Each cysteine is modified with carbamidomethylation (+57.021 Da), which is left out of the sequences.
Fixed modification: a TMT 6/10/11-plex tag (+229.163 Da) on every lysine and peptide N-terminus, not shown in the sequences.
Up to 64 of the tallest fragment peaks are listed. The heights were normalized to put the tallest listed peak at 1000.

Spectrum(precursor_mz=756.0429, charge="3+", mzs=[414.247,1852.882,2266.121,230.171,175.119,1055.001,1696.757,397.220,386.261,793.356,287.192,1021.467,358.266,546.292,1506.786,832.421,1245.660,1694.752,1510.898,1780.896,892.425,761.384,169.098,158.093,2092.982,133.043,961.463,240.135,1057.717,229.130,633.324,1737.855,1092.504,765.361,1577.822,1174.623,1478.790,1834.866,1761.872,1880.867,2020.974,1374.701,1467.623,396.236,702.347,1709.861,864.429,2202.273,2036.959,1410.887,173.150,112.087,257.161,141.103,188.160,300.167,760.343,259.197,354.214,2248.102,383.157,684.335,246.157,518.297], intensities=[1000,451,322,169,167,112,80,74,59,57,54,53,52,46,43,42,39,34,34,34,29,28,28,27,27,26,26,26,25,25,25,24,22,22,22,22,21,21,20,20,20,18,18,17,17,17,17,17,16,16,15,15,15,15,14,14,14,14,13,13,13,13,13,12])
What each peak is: 175.119 y1 +R, 246.157 y2 +A, 414.247 y4 +PA, 760.343 y7 +ACD, 1174.623 y9 +GK, 1245.660 y10 +A, 1374.701 y11 +E, 1880.867 y15, 287.192 b1 +G, 386.261 b2 +V, 546.292 b3 +C, 633.324 b4 +S, 793.356 b5 +C, 892.425 b6 +V, 1021.467 b7 +E, 1092.504 b8 +A, 1506.786 b10 +GK, 1577.822 b11 +A, 1737.855 b12 +C, 1852.882 b13 +D, 2020.974 b15 +PA, 158.093 y1-NH3, 229.130 y2-NH3, 300.167 y3-NH3, 396.236 y4-H2O, 397.220 y4-NH3, 1834.866 b13-H2O, 259.197 a1, 358.266 a2, 518.297 a3, 765.361 a5, 864.429 a6, 1478.790 a10, 1709.861 a12, 2266.121 parent, 141.103 internal-PA-CO, 169.098 internal-PA, 240.135 internal-PAA, 112.087 imm(R-NH3), 133.043 imm(C(cam)), 230.171 tag ion
Shortlist: {"GVCSCVEAGKACDPAAR": "99%"}
Modified residues: only the fixed ones; Chemical formula: C86[13C]8H158N26[15N]2O30S3; Monoisotopic mass: 2265.1070 Da; Error: -0.1 ppm; Bonds covered: 14 of 16; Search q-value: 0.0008; Source protein: DNA (cytosine-5)-methyltransferase 1 (DNMT1, P26358); Protein positions: 1474-1490; Species: Homo sapiens; Observed mass: 2265.107 Da; Order taken from the database: G9-K10, P14-A15

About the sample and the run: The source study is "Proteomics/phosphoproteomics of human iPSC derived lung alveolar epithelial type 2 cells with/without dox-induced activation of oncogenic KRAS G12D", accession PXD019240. Derived from Homo sapiens. Sample details: strain: iPSC line with NKX2-1 GFP and SFTPC tdTomato reporters; material: iPSC-derived alveolar epithelial type 2 cells; genotype: doxycycline-inducible KRAS G12D in AAVS1; extract: whole proteome; tmt mix: doxycycline vs vehicle. Enzyme used for proteolysis: trypsin. The peptides were measured on Q Exactive HF-X. Where isotope peaks gave a fragment's charge, it was converted to its singly charged m/z.